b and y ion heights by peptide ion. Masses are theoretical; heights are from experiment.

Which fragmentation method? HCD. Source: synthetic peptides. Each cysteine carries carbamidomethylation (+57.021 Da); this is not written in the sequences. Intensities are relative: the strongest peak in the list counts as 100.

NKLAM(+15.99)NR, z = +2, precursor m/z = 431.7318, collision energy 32
• 748.4134 → 100 <y6>
• 620.3185 → 22 <y5>
• 507.2344 → 17 <y4>
• 374.7104 → 6 <y6 2+>
• 356.2292 → 5 <b3>
• 243.1452 → 5 <b2>
• 175.1190 → 3 <y1>
• 436.1973 → 1 <y3>
• 574.3018 → 1 <b5>

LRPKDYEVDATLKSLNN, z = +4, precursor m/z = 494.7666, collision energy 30
• 558.7878 → 100 <b9 2+>
• 133.0608 → 97 <y1>
• 495.3402 → 58 <b4>
• 451.7402 → 49 <b7 2+>
• 270.1924 → 48 <b2>
• 594.3064 → 47 <b10 2+>
• 501.2744 → 43 <b8 2+>
• 644.8303 → 37 <b11 2+>
• 701.3723 → 18 <b12 2+>
• 610.3671 → 18 <b5>
• 577.3210 → 17 <b15 3+>
• 902.4730 → 17 <b7>
• 539.6263 → 15 <b14 3+>
• 773.4304 → 13 <b6>
• 387.2189 → 10 <b6 2+>
• 575.3148 → 9 <y5>
• 688.3988 → 9 <y6>
• 765.4197 → 7 <b13 2+>
• 305.6872 → 6 <b5 2+>
• 615.3353 → 6 <b16 3+>
• 1001.5414 → 5 <b8>
• 247.1037 → 4 <y2>
• 1187.6055 → 4 <b10>
• 430.7455 → 4 <y8 2+>

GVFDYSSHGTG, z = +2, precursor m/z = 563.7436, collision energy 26
• 157.0972 → 100 <b2>
• 304.1656 → 47 <b3>
• 419.1925 → 34 <b4>
• 582.2559 → 21 <b5>
• 526.2276 → 20 <b10 2+>
• 823.3217 → 17 <y8>
• 708.2947 → 15 <y7>

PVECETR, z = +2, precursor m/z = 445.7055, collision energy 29
• 694.2825 → 100 <y5>
• 793.3509 → 63 <y6>
• 197.1284 → 29 <b2>
• 175.1190 → 21 <y1>
• 565.2399 → 13 <y4>
• 276.1666 → 10 <y2>

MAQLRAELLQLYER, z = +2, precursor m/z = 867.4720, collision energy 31
• 175.1190 → 100 <y1>
• 1134.6154 → 46 <y9>
• 1559.8251 → 40 <b13>
• 934.5356 → 40 <y7>
• 1154.6350 → 31 <b10>
• 800.4083 → 27 <b7>
• 1026.5764 → 24 <b9>
• 1063.5782 → 22 <y8>
• 708.3675 → 11 <y5>
• 577.8212 → 11 <b10 2+>
• 1267.7191 → 11 <b11>
• 600.3286 → 11 <b5>
• 331.1435 → 10 <b3>
• 801.9517 → 9 <y13 2+>
• 580.3090 → 8 <y4>

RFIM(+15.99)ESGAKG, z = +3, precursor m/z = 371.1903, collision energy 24
• 417.2609 → 100 <b3>
• 332.1928 → 35 <y4>
• 419.2249 → 34 <y5>
• 564.2963 → 28 <b4>
• 548.2675 → 25 <y6>
• 282.6518 → 21 <b4 2+>
• 304.1768 → 20 <b2>
• 204.1343 → 16 <y2>
• 693.3389 → 10 <b5>
• 275.1714 → 6 <y3>
• 210.1161 → 5 <y5 2+>
• 695.3029 → 4 <y7>
• 348.1551 → 3 <y7 2+>
• 390.6891 → 2 <b6 2+>
• 347.1731 → 2 <b5 2+>

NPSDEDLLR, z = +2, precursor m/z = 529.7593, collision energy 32
• 847.4156 → 100 <y7>
• 472.7378 → 97 <y8 2+>
• 760.3835 → 65 <y6>
• 516.3140 → 47 <y4>
• 288.2030 → 46 <y2>
• 401.2871 → 43 <y3>
• 645.3566 → 40 <y5>
• 175.1190 → 35 <y1>
• 212.1030 → 20 <b2>
• 944.4683 → 13 <y8>
• 299.1350 → 3 <b3>
• 414.1619 → 1 <b4>
• 658.2314 → 1 <b6>
• 543.2045 → 1 <b5>

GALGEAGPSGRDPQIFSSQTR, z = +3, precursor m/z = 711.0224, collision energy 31
• 816.9081 → 100 <y15 2+>
• 852.4266 → 82 <y16 2+>
• 788.3973 → 64 <y14 2+>
• 945.4587 → 59 <y18 2+>
• 725.3577 → 26 <y6>
• 916.9479 → 18 <y17 2+>
• 1063.5531 → 18 <y9>
• 578.2892 → 16 <y5>
• 175.1190 → 13 <y1>
• 242.1499 → 13 <b3>
• 838.4418 → 10 <y7>
• 299.1714 → 10 <b4>
• 696.3549 → 8 <y12 2+>
• 428.2140 → 7 <b5>
• 740.3574 → 7 <b9>
• 739.8710 → 6 <y13 2+>
• 1002.0007 → 5 <y19 2+>
• 499.2511 → 5 <b6>
• 129.0659 → 4 <b2>
• 1068.5068 → 4 <b12>
• 797.3788 → 4 <b10>
• 532.2802 → 4 <y9 2+>
• 583.2834 → 4 <b13 2+>
• 491.2572 → 3 <y4>
• 556.2725 → 3 <b7>
• 276.1666 → 2 <y2>

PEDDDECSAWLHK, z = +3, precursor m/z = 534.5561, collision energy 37
• 572.1835 → 100 <b5>
• 284.1717 → 89 <y2>
• 147.1128 → 57 <y1>
• 457.1565 → 44 <b4>
• 227.1026 → 41 <b2>
• 741.4042 → 40 <y6>
• 397.2558 → 35 <y3>
• 583.3351 → 33 <y4>
• 654.3722 → 25 <y5>
• 342.1296 → 23 <b3>
• 701.2261 → 21 <b6>
• 901.4349 → 13 <y7>